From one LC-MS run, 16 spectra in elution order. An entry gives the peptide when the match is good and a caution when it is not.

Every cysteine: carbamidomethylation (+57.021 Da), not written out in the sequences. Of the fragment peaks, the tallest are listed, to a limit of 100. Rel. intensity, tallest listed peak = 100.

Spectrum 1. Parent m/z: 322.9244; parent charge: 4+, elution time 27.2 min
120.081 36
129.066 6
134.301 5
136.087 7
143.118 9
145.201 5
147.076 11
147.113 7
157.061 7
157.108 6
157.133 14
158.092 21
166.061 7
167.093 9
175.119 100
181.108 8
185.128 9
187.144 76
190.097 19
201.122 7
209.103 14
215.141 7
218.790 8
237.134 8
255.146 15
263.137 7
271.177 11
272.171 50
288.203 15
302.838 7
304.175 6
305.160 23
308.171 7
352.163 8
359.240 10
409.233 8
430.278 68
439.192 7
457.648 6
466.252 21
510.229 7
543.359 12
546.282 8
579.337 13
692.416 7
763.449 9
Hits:
1) SSDVHALLGHPR (99%)
Elemental formula: C55H89N19O17 | Bond coverage: 6 of 11 | Order not shown by the fragments: S1-A6
Peak identities: 147.076 -> a2 | 157.061 -> b2-18 | 157.108 -> y1-18 | 158.092 -> y1-17 | 175.119 -> y1 | 255.146 -> y2-17 | 272.171 -> y2 | 308.171 -> int(VHA) | 352.163 -> int(DVH) | 409.233 -> y3 | 439.192 -> int(SDVH) | 466.252 -> y4 | 579.337 -> y5 | 692.416 -> y6

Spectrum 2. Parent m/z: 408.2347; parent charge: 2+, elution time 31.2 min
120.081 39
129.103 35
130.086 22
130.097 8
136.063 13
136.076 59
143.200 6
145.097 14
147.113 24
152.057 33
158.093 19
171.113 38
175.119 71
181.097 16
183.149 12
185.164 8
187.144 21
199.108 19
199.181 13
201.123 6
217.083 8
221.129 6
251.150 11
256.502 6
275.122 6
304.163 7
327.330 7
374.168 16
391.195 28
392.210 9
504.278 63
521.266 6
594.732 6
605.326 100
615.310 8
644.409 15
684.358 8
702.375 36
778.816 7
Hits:
1) IPTLSER (99%)
Elemental formula: C35H62N10O12 | Bond coverage: 6 of 6 | Order not shown by the fragments: none
Peak identities: 158.093 -> y1-17 | 171.113 -> int(PT-28) | 175.119 -> y1 | 181.097 -> int(PT-18) | 183.149 -> a2 | 199.108 -> int(PT) | 201.123 -> int(LS) | 217.083 -> int(SE) | 304.163 -> y2 | 374.168 -> y3-17 | 391.195 -> y3 | 504.278 -> y4 | 605.326 -> y5 | 684.358 -> y6-18 | 702.375 -> y6

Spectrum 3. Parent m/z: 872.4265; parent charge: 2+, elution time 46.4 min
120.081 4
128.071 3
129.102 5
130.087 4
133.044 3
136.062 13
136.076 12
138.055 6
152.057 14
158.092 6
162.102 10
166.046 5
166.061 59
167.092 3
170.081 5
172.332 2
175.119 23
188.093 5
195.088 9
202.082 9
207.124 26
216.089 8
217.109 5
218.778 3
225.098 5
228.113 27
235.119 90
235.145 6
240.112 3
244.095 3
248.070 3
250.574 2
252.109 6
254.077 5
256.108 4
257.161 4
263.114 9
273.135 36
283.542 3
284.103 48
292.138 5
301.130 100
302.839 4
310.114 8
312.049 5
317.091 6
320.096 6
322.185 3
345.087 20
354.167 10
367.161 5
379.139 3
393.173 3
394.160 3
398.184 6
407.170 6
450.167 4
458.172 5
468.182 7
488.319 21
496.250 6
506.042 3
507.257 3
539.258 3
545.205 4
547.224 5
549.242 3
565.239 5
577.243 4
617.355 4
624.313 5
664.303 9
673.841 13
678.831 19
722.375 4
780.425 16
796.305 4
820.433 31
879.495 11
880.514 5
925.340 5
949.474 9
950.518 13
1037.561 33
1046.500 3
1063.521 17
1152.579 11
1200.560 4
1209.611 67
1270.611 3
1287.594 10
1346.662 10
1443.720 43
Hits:
1) YHPHGDSAVYETIVR (99%)
Elemental formula: C78H114N22O24 | Bond coverage: 11 of 14 | Order not shown by the fragments: Y1-H2, T12-V14
Peak identities: 136.076 -> Imm-Y | 158.092 -> y1-17 | 175.119 -> y1 | 257.161 -> y2-17 | 273.135 -> a2 | 292.138 -> int(PHG) | 301.130 -> b2 | 310.114 -> int(HGD) | 394.160 -> int(YET) | 398.184 -> b3 | 407.170 -> int(PHGD) | 488.319 -> y4 | 565.239 -> int(PHGDSA) | 617.355 -> y5 | 673.841 -> y12^2 | 722.375 -> y13^2 | 780.425 -> y6 | 879.495 -> y7 | 950.518 -> y8 | 1037.561 -> y9 | 1152.579 -> y10 | 1209.611 -> y11 | 1346.662 -> y12 | 1443.720 -> y13

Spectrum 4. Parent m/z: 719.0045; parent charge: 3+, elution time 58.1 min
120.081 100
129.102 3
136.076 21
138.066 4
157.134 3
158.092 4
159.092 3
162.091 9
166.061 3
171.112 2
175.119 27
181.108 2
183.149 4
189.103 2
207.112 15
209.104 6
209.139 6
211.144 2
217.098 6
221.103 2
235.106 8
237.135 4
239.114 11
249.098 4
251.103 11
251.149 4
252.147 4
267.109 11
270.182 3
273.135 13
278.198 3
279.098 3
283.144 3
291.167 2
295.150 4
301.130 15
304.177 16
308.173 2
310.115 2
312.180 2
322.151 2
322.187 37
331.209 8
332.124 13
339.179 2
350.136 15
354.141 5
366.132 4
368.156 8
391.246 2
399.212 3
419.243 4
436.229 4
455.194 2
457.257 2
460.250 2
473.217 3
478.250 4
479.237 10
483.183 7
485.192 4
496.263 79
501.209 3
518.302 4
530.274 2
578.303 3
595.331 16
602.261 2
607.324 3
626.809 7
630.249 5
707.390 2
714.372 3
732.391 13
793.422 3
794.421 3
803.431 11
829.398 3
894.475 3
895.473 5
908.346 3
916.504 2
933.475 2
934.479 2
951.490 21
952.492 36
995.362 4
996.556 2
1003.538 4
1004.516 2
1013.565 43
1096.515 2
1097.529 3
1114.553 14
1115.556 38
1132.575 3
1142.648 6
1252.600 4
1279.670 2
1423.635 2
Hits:
1) FSDYFDTHEPIAHVPSHR (99%)
Elemental formula: C98H135N27O29 | Bond coverage: 12 of 17 | Order not shown by the fragments: F1-S2, Y4-T7, H8-E9
Peak identities: 120.081 -> Imm-F | 136.076 -> Imm-Y | 158.092 -> y1-17 | 175.119 -> y1 | 181.108 -> int(AH-28) | 183.149 -> int(PI-28) | 207.112 -> a2 | 209.104 -> int(AH) | 209.139 -> int(HV-28) | 211.144 -> int(PI) | 217.098 -> b2-18 | 221.103 -> int(TH-18) | 235.106 -> b2 | 237.135 -> int(HV) | 239.114 -> int(TH) | 249.098 -> int(HE-18) | 251.103 -> int(DY-28) | 267.109 -> int(HE) | 279.098 -> int(DY) | 295.150 -> y2-17 | 308.173 -> int(AHV) | 312.180 -> y2 | 322.151 -> int(PSH) | 322.187 -> int(IAH) | 332.124 -> b3-18 | 350.136 -> b3 | 354.141 -> int(DTH) | 366.132 -> int(SDY) | 368.156 -> int(THE) | 399.212 -> y3 | 419.243 -> int(PIAH) | 478.250 -> y4-18 | 479.237 -> y4-17 | 483.183 -> int(DTHE) | 496.263 -> y4 | 501.209 -> int(FDTH) | 578.303 -> y5-17 | 595.331 -> y5 | 714.372 -> y6-18 | 732.391 -> y6 | 803.431 -> y7 | 916.504 -> y8 | 1013.565 -> y9 | 1279.670 -> y11 | 1423.635 -> b12

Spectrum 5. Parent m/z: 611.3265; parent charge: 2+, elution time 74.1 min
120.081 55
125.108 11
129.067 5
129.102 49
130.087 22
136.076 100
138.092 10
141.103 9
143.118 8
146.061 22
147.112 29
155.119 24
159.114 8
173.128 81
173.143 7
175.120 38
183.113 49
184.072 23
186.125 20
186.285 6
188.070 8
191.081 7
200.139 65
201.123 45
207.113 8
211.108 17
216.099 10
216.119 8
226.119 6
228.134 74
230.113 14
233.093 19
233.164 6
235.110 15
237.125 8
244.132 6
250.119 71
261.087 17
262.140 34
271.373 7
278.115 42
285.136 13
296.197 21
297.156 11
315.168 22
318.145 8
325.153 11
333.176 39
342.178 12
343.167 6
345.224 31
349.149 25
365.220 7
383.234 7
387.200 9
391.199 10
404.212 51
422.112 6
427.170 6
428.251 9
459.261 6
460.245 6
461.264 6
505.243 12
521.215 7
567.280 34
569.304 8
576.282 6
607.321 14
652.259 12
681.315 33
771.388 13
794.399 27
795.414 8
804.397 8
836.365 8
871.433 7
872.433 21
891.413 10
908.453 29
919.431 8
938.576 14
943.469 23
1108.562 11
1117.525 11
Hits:
1) LSLNLNYAADK (99%)
Elemental formula: C54H88N14O18 | Bond coverage: 10 of 10 | Order not shown by the fragments: none
Peak identities: 129.102 -> y1-18 | 130.087 -> y1-17 | 136.076 -> Imm-Y | 147.112 -> y1 | 173.128 -> a2 | 183.113 -> b2-18 | 201.123 -> b2 | 244.132 -> y2-18 | 262.140 -> y2 | 296.197 -> b3-18 | 315.168 -> y3-18 | 333.176 -> y3 | 342.178 -> int(NLN) | 391.199 -> int(LNY) | 404.212 -> y4 | 428.251 -> b4 | 505.243 -> int(NLNY) | 567.280 -> y5 | 681.315 -> y6 | 794.399 -> y7 | 891.413 -> y8-17 | 908.453 -> y8 | 1108.562 -> y10
Probably mixed in: NYATYFDVAR (2+, m/z 610.29): 175.120 -> y1 | 278.115 -> b2 | 345.224 -> y3 | 349.149 -> b3 | 607.321 -> y5 | 871.433 -> y7

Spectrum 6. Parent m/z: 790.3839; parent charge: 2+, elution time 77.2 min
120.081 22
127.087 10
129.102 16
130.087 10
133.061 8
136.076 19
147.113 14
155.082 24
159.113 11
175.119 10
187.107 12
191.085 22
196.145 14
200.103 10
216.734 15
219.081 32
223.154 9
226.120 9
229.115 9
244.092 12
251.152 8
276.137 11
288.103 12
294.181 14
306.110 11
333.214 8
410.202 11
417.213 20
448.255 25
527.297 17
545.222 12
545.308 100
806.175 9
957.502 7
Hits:
1) M[Oxidation]ASVSNGMQLPPGFK (90%)
Elemental formula: C68H110N18O21S2 | Bond coverage: 6 of 14 | Order not shown by the fragments: M1-A2, V4-L10, P12-G13
Peak identities: 120.081 -> Imm-F | 129.102 -> y1-18 | 130.087 -> y1-17 | 147.113 -> y1 | 155.082 -> b2-64 | 159.113 -> int(SV-28) | 187.107 -> int(SV) | 191.085 -> a2 | 219.081 -> b2 | 288.103 -> b3-18 | 294.181 -> y2 | 306.110 -> b3 | 448.255 -> y4 | 545.308 -> y5

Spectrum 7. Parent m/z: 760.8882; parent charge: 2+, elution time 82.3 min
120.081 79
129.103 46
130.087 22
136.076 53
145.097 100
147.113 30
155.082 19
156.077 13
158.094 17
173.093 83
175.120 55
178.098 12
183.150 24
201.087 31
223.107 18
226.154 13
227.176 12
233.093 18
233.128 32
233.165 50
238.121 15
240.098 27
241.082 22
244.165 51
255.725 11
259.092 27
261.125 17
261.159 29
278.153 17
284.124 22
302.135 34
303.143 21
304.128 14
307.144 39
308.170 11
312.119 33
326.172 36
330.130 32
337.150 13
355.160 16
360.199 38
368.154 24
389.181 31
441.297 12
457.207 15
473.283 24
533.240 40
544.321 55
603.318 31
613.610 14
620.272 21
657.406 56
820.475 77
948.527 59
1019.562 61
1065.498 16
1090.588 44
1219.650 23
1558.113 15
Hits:
1) TAEEAAQYLALANR (99%)
Elemental formula: C65H105N19O23 | Bond coverage: 11 of 13 | Order not shown by the fragments: T1-A2, A12-N13
Peak identities: 136.076 -> Imm-Y | 145.097 -> a2 | 155.082 -> b2-18 | 158.094 -> y1-17 | 173.093 -> b2 | 175.120 -> y1 | 201.087 -> int(AE) | 241.082 -> int(EE-18) | 259.092 -> int(EE) | 284.124 -> b3-18 | 302.135 -> b3 | 312.119 -> int(AEE-18) | 330.130 -> int(AEE) | 360.199 -> y3 | 473.283 -> y4 | 544.321 -> y5 | 657.406 -> y6 | 820.475 -> y7 | 948.527 -> y8 | 1019.562 -> y9 | 1090.588 -> y10 | 1219.650 -> y11

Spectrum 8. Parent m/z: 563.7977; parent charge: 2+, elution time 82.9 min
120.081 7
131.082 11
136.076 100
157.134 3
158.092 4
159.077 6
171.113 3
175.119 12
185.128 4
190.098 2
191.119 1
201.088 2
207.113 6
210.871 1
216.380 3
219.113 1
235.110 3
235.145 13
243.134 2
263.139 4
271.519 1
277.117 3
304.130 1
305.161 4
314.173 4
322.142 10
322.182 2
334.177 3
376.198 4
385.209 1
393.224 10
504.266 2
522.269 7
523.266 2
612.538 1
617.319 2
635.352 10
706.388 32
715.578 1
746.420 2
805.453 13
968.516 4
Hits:
1) SAYVALEAFR (99%)
Elemental formula: C52H79N13O15 | Bond coverage: 8 of 9 | Order not shown by the fragments: S1-A2
Peak identities: 120.081 -> Imm-F | 131.082 -> a2 | 136.076 -> Imm-Y | 157.134 -> int(AL-28) | 158.092 -> y1-17 | 159.077 -> b2 | 171.113 -> int(VA) | 175.119 -> y1 | 185.128 -> int(AL) | 191.119 -> int(AF-28) | 201.088 -> int(EA) | 207.113 -> int(AY-28) | 219.113 -> int(AF) | 235.110 -> int(AY) | 235.145 -> int(YV-28) | 243.134 -> int(LE) | 263.139 -> int(YV) | 304.130 -> b3-18 | 305.161 -> y2-17 | 314.173 -> int(ALE) | 322.142 -> b3 | 322.182 -> y2 | 334.177 -> int(AYV) | 376.198 -> y3-17 | 385.209 -> int(ALEA) | 393.224 -> y3 | 504.266 -> y4-18 | 522.269 -> y4 | 635.352 -> y5 | 706.388 -> y6 | 805.453 -> y7 | 968.516 -> y8

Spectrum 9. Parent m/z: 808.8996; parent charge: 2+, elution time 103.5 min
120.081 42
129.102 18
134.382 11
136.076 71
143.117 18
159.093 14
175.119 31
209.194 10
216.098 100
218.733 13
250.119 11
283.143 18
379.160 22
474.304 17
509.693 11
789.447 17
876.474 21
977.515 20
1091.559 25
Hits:
1) TNYFNTSSVESVIR (99%)
Elemental formula: C70H109N19O25 | Bond coverage: 8 of 13 | Order not shown by the fragments: T1-N2, S8-E10, S11-I13
Peak identities: 120.081 -> Imm-F | 136.076 -> Imm-Y | 175.119 -> y1 | 216.098 -> b2 | 379.160 -> b3 | 474.304 -> y4 | 789.447 -> y7 | 876.474 -> y8 | 977.515 -> y9 | 1091.559 -> y10

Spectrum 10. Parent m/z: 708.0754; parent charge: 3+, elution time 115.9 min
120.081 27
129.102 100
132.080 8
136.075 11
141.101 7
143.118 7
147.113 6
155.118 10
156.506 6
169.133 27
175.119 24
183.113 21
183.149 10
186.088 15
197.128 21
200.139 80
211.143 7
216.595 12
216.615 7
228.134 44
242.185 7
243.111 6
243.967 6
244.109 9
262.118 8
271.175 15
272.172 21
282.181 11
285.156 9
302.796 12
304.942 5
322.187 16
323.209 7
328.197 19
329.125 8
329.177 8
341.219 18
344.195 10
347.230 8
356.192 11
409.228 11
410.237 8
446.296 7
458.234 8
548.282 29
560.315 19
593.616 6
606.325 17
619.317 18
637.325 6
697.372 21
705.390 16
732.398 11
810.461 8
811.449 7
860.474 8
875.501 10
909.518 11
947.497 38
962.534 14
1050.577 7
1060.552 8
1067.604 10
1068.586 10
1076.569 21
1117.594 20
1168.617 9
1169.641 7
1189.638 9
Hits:
1) AAIKPVFNLTGTVLHTNLGR (90%)
Elemental formula: C96H160N28O26 | Bond coverage: 6 of 19 | Order not shown by the fragments: A1-T10, G11-T12, T16-G19
Peak identities: 120.081 -> Imm-F | 175.119 -> y1 | 282.181 -> b6-17^2 | 328.197 -> y3-17 | 560.315 -> y5 | 697.372 -> y6 | 810.461 -> y7 | 909.518 -> y8 | 1050.577 -> y10-17 | 1067.604 -> y10
Probably mixed in: NLLNSGIVCVSIK (2+, m/z 708.90): 147.113 -> y1 | 228.134 -> b2 | 341.219 -> b3 | 347.230 -> y3 | 446.296 -> y4 | 606.325 -> y5 | 875.501 -> y8 | 962.534 -> y9

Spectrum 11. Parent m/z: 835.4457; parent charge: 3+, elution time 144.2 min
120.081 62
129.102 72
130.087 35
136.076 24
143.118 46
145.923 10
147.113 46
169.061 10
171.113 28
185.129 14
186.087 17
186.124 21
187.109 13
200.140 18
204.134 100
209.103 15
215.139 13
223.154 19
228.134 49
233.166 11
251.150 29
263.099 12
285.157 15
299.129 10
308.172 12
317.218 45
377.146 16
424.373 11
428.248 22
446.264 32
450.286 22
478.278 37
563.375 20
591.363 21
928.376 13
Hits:
1) GLGIHLNLTNTQHANDFLVELGK (90%)
Elemental formula: C111H178N32O34 | Bond coverage: 8 of 22 | Order not shown by the fragments: G1-L2, I4-H5, N7-V19
Peak identities: 120.081 -> Imm-F | 129.102 -> y1-18 | 130.087 -> y1-17 | 143.118 -> a2 | 147.113 -> y1 | 171.113 -> b2 | 186.087 -> int(AN) | 186.124 -> y2-18 | 187.109 -> y2-17 | 200.140 -> a3 | 204.134 -> y2 | 209.103 -> int(HA) | 215.139 -> int(LT) | 223.154 -> int(IH-28) | 228.134 -> b3 | 251.150 -> int(IH) | 308.172 -> int(GIH) | 317.218 -> y3 | 377.146 -> int(NDF) | 428.248 -> y4-18 | 446.264 -> y4 | 450.286 -> a5 | 478.278 -> b5 | 591.363 -> b6

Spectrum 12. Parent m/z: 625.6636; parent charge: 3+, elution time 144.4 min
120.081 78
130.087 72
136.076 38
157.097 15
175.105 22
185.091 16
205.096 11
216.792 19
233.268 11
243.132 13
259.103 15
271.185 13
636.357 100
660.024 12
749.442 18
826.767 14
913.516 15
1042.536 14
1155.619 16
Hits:
1) TTFGNSLLEYIPNHLR (60%)
2) other (40%)
Peak identities: 120.081 -> Imm-F | 136.076 -> Imm-Y | 175.105 -> a2 | 185.091 -> b2-18 | 205.096 -> int(FG) | 243.132 -> int(LE) | 259.103 -> int(GNS) | 636.357 -> y5 | 749.442 -> y6

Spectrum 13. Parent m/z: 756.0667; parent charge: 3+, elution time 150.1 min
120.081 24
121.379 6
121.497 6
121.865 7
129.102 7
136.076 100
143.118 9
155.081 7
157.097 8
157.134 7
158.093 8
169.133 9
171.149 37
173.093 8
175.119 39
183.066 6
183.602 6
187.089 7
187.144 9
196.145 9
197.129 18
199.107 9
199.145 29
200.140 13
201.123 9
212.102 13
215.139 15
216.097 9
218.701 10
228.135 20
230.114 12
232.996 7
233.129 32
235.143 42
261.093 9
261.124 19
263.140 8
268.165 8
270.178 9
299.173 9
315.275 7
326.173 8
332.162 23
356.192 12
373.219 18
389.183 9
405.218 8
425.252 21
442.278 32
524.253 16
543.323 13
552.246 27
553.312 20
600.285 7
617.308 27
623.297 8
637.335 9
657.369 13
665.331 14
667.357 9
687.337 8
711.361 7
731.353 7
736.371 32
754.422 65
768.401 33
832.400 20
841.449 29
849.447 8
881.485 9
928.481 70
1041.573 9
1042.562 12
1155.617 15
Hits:
1) VYPYAGYIAINISSPNTPGLR (99%)
Elemental formula: C105H160N26O30 | Bond coverage: 10 of 20 | Order not shown by the fragments: V1-Y2, P3-I10, P18-L20
Peak identities: 136.076 -> Imm-Y | 158.093 -> y1-17 | 175.119 -> y1 | 235.143 -> a2 | 263.140 -> b2 | 268.165 -> int(PGL) | 299.173 -> int(AIN) | 332.162 -> int(PYA) | 389.183 -> int(PYAG) | 425.252 -> y4-17 | 442.278 -> y4 | 543.323 -> y5 | 552.246 -> int(PYAGY) | 657.369 -> y6 | 665.331 -> int(PYAGYI) | 754.422 -> y7 | 841.449 -> y8 | 928.481 -> y9 | 1041.573 -> y10 | 1155.617 -> y11

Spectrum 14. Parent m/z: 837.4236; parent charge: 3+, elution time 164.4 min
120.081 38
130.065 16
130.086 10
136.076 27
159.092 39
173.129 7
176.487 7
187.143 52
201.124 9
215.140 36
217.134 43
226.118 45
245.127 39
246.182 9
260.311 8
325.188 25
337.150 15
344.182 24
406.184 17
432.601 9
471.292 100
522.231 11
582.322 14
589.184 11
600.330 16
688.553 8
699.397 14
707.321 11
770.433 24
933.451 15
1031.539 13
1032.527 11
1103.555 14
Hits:
1) TLEWSISSPAPFYNFAVEPQVK (90%)
Elemental formula: C119H172N26O34 | Bond coverage: 8 of 21 | Order not shown by the fragments: T1-L2, W4-Y13, N14-F15, P19-Q20, V21-K22
Peak identities: 120.081 -> Imm-F | 130.086 -> y1-17 | 136.076 -> Imm-Y | 159.092 -> Imm-W | 173.129 -> int(SI-28) | 187.143 -> a2 | 201.124 -> int(SI) | 215.140 -> b2 | 217.134 -> int(PF-28) | 226.118 -> int(PQ) | 245.127 -> int(PF) | 246.182 -> y2 | 325.188 -> int(PQV) | 344.182 -> b3 | 471.292 -> y4 | 522.231 -> int(PFYN) | 582.322 -> y5-18 | 600.330 -> y5 | 699.397 -> y6 | 770.433 -> y7 | 1031.539 -> y9

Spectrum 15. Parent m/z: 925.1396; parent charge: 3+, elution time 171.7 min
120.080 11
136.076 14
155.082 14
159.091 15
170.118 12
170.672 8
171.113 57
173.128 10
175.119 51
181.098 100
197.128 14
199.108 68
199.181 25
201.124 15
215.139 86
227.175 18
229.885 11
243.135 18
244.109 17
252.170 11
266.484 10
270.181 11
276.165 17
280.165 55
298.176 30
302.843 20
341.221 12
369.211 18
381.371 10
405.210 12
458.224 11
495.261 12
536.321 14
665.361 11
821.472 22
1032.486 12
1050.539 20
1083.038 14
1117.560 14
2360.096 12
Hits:
1) EIPTVAGSLEEALNALDNDREFLTR (90%)
Elemental formula: C119H193N33O43 | Bond coverage: 8 of 24 | Order not shown by the fragments: E1-I2, P3-V5, A6-D17, N18-D19, F22-L23
Peak identities: 120.080 -> Imm-F | 175.119 -> y1 | 215.139 -> a2 | 243.135 -> b2 | 276.165 -> y2 | 280.165 -> int(PTV-18) | 298.176 -> int(PTV) | 369.211 -> int(PTVA) | 536.321 -> y4 | 665.361 -> y5 | 821.472 -> y6 | 1050.539 -> y8 | 1117.560 -> y20^2

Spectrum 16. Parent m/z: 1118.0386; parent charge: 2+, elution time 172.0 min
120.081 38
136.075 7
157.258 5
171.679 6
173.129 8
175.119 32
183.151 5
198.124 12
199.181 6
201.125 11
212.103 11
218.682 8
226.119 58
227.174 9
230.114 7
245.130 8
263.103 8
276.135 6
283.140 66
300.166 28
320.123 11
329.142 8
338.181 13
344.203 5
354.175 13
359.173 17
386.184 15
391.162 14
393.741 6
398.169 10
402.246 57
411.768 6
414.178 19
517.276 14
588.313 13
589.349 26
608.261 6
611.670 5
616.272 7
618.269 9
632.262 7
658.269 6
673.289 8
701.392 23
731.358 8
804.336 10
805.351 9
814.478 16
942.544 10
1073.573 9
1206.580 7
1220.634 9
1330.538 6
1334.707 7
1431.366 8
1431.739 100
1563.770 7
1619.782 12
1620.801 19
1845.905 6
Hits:
1) AGFDPQGMPNFMQILADQVR (99%)
Elemental formula: C98H151N27O29S2 | Bond coverage: 15 of 19 | Order not shown by the fragments: A1-F3, P5-Q6, Q18-V19
Peak identities: 120.081 -> Imm-F | 175.119 -> y1 | 198.124 -> int(PQ-28) | 199.181 -> int(IL-28) | 212.103 -> int(PN) | 226.119 -> int(PQ) | 227.174 -> int(IL) | 263.103 -> int(FD) | 276.135 -> b3 | 283.140 -> int(PQG) | 320.123 -> int(GFD) | 359.173 -> int(PNF) | 391.162 -> b4 | 398.169 -> int(DPQG) | 402.246 -> y3 | 414.178 -> int(PQGM) | 517.276 -> y4 | 588.313 -> y5 | 616.272 -> b6 | 618.269 -> int(PNFMQ) | 673.289 -> b7 | 701.392 -> y6 | 731.358 -> int(PNFMQI) | 804.336 -> b8 | 814.478 -> y7 | 942.544 -> y8 | 1073.573 -> y9 | 1220.634 -> y10 | 1334.707 -> y11 | 1431.739 -> y12 | 1619.782 -> y14

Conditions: Species listed for the study: Candida albicans and Proteus mirabilis HI4320. Sample details: strain: HI4320; medium: KBM cell culture medium; treatment: none (unconditioned medium); time: 5 h. Digestion enzyme: trypsin. Data were collected on Q Exactive HF.